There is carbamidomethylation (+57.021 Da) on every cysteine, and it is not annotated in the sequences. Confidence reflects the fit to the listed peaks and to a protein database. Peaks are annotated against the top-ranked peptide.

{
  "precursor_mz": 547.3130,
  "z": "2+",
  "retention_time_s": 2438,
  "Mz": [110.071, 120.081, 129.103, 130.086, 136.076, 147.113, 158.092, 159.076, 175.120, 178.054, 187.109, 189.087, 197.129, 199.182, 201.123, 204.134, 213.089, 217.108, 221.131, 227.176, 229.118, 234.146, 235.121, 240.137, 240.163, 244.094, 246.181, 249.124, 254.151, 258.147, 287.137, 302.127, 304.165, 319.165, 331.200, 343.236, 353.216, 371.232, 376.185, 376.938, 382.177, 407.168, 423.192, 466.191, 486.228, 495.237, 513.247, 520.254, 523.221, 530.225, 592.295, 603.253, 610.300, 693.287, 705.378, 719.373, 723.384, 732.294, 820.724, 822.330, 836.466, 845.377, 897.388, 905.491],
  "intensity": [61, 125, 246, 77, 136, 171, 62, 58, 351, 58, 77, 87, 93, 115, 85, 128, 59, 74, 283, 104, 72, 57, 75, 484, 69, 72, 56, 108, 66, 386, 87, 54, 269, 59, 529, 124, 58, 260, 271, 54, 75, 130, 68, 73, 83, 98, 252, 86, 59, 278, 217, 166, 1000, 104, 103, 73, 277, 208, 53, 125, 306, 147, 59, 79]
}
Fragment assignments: 147.113 [y1+]; 204.134 [y2+]; 319.165 [y3+]; 376.185 [y4+]; 513.247 [y5+]; 610.300 [y6+]; 723.384 [y7+]; 836.466 [y8+]; 258.147 [b3+]; 371.232 [b4+]; 129.103 [y1-H2O+]; 130.086 [y1-NH3+]; 187.109 [y2-NH3+]; 240.137 [b3-H2O+]; 353.216 [b4-H2O+]; 343.236 [a4+]; 407.168 [int. PHGN(+0.98)]; 110.071 [immonium H]
Candidate sequences:
#1 GSILLPHGN(+0.98)GK | 85%
Modifications: deamidation on N9
Molecular formula: C48H80N14O15
Calculated mass: 1092.5928 Da
Share of listed intensity explained: 45%
Backbone bonds with an ion: 8 of 10
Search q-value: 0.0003
Order not shown by the fragments: G1-I3

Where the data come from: For digestion, trypsin was used. Which instrument and fragmentation? Orbitrap Fusion Lumos and HCD.